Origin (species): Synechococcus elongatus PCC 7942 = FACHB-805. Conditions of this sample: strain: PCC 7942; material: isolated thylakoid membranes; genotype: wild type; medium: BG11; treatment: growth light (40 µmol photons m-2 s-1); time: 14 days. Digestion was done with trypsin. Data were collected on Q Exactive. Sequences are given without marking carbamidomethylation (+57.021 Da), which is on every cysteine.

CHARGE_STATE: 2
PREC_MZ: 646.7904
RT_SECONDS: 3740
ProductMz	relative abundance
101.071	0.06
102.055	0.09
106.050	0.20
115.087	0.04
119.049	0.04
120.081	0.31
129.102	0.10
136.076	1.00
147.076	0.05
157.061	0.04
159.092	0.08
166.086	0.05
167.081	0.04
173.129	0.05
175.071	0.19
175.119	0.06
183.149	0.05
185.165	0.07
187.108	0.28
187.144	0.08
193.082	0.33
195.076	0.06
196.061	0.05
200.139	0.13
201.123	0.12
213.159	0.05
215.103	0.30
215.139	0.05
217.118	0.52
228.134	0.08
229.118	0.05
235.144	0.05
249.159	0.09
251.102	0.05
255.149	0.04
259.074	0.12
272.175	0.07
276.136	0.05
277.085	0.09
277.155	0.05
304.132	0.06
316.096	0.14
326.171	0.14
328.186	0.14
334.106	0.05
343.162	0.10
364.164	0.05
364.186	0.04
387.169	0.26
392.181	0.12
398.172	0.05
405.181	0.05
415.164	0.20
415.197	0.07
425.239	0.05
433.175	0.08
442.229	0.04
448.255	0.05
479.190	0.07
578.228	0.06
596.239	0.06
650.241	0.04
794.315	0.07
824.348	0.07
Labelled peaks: 106.050 (y1 +S); 193.082 (y2 +S); 277.085 (b2 +EM[Oxidation]); 334.106 (b3 +G); 433.175 (b4 +V); 596.239 (b5 +Y); 824.348 (b7 +LD); 175.071 (y2-H2O); 259.074 (b2-H2O); 316.096 (b3-H2O); 415.164 (b4-H2O); 578.228 (b5-H2O); 102.055 (a1); 405.181 (a4); 304.132 (M[Oxidation]GV internal); 364.186 (YIS internal); 392.181 (YLD internal); 136.076 (imm(Y))
Potential peptides:
* EM[Oxidation]GVYLDYISS (99%)
Mods: oxidation on M2 | Precursor mass error: +1.6 ppm | Bonds covered: 7 of 10 | Taxon: Synechococcus sp. | Termini: one end was not made by the enzyme | Order not shown by the fragments: E1-M2, L6-D7, Y8-I9